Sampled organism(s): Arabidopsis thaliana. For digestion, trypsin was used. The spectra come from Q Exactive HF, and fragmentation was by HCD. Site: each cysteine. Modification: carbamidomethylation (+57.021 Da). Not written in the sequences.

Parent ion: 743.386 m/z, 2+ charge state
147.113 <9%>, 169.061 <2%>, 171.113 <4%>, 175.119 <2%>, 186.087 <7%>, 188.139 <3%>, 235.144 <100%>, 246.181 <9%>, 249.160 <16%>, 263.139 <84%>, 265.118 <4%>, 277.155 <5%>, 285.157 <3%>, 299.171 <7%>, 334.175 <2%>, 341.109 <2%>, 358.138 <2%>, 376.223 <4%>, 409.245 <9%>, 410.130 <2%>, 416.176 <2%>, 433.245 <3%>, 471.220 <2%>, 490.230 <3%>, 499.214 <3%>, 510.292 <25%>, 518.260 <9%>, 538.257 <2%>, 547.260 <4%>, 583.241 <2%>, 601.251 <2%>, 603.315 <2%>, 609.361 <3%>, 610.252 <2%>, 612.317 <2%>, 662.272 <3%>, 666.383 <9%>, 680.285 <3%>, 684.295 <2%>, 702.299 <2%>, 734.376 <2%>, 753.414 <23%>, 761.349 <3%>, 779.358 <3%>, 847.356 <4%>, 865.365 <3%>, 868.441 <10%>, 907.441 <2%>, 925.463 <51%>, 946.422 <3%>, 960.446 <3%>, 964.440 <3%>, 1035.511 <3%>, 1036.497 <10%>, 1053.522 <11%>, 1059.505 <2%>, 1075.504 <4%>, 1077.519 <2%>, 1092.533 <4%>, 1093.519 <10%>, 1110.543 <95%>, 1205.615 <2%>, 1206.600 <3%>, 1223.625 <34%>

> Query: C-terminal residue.
Lysine (K).

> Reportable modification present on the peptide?
The answer is no.

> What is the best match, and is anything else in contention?
1. VYIGQGDSGVTYVK, secure

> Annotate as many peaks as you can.
| m/z | ion |
|---|---|
| 147.113 | y1 +K |
| 246.181 | y2 +V |
| 409.245 | y3 +Y |
| 510.292 | y4 +T |
| 609.361 | y5 +V |
| 666.383 | y6 +G |
| 753.414 | y7 +S |
| 868.441 | y8 +D |
| 925.463 | y9 +G |
| 1053.522 | y10 +Q |
| 1110.543 | y11 +G |
| 1223.625 | y12 +I |
| 612.317 | y12++ |
| 263.139 | b2 +VY |
| 376.223 | b3 +I |
| 433.245 | b4 +G |
| 1077.519 | b11 |
| 1035.511 | y10-H2O |
| 1036.497 | y10-NH3 |
| 518.260 | y10-H2O++ |
| 1092.533 | y11-H2O |
| 1093.519 | y11-NH3 |
| 547.260 | y11-NH3++ |
| 1205.615 | y12-H2O |
| 1206.600 | y12-NH3 |
| 603.315 | y12-H2O++ |
| 1059.505 | b11-H2O |
| 235.144 | a2 |
| 734.376 | precursor-H2O++ |
| 171.113 | IG internal |
| 186.087 | GQ internal |
| 249.160 | YI-CO internal |
| 265.118 | TY internal |
| 277.155 | YI internal |
| 299.171 | IGQ internal |
| 334.175 | YIG internal |
| 358.138 | GQGD internal |

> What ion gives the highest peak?
m/z 235.144 is due to a2, that is, the first 2 residues (VY), charge 1+, minus CO.

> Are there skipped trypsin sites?
None were missed.

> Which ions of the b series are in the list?
b2, b3, b4 and b11.